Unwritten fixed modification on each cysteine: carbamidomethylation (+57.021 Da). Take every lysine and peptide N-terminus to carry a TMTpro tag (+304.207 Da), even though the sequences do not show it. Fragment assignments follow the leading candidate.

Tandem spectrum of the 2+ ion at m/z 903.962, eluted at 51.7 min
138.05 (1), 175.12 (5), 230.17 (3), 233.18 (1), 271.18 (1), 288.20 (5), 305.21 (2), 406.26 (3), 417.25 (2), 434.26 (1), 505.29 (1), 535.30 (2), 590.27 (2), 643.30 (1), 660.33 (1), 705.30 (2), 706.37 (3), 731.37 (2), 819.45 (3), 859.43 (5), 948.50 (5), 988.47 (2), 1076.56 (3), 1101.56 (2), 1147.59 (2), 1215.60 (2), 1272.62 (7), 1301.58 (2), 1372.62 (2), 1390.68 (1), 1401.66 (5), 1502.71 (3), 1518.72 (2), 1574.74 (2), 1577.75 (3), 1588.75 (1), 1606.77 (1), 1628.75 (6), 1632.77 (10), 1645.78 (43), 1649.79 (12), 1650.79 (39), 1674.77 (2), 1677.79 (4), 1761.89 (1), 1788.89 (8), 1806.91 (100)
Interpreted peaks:
ion	m/z
y1	175.12
y2	288.20
y3	417.25
y5	660.33
y6	731.37
y7	859.43
y8	988.47
y9	1101.56
y10	1215.60
y11	1272.62
y12	1401.66
b1	406.26
b2	535.30
b4	706.37
b5	819.45
b6	948.50
b7	1076.56
b8	1147.59
b10	1390.68
y2-NH3	271.18
y5-NH3	643.30
p	1806.91
intact tag	305.21
Candidates:
#1 TEGNLEQANEELR: 99%
Share of listed intensity explained: 51%; Observed mass: 1805.909 Da; Residues the ladder does not order: N9-E10

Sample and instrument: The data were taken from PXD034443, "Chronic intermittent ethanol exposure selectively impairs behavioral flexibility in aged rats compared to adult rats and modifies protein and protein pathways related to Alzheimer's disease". The sample material stems from Rattus norvegicus. Conditions of this sample: material: hippocampus; time: young adult (8 weeks old at start); tmt mix: ethanol gavage and water gavage rats; fraction: 1. Cleavage enzyme: trypsin. Source instrument: Q Exactive HF.